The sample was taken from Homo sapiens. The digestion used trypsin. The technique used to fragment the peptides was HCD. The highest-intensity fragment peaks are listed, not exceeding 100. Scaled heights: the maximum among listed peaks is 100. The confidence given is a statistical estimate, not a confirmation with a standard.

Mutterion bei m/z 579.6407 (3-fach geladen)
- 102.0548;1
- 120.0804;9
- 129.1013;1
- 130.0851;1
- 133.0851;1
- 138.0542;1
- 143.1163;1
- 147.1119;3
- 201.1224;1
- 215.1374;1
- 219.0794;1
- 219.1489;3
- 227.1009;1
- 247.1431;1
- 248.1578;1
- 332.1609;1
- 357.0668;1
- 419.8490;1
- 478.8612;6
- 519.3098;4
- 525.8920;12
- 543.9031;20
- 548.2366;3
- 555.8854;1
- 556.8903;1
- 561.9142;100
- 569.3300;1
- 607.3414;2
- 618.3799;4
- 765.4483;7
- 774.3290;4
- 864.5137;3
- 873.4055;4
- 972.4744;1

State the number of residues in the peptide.
It has 16 residues.

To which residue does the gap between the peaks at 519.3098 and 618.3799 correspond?
The gap comes to 99.0701. The residue that fits is valine (V), residue mass 99.0684.

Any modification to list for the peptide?
Yes. Present: oxidation on M2.

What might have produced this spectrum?
AM[Oxidation]ITDPEVVFVASLTK
ID confidence: 99%

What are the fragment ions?
* 147.11 = y1 +K
* 248.16 = y2 +T
* 519.31 = y5 +ASL
* 618.38 = y6 +V
* 765.45 = y7 +F
* 864.51 = y8 +V
* 219.08 = b2 +AM[Oxidation]
* 332.16 = b3 +I
* 548.24 = b5 +TD
* 774.33 = b7 +PE
* 873.41 = b8 +V
* 972.47 = b9 +V
* 129.10 = y1-H2O
* 130.09 = y1-NH3
* 102.05 = E immonium
* 120.08 = F immonium

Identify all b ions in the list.
b2, b3, b5, b7, b8 and b9.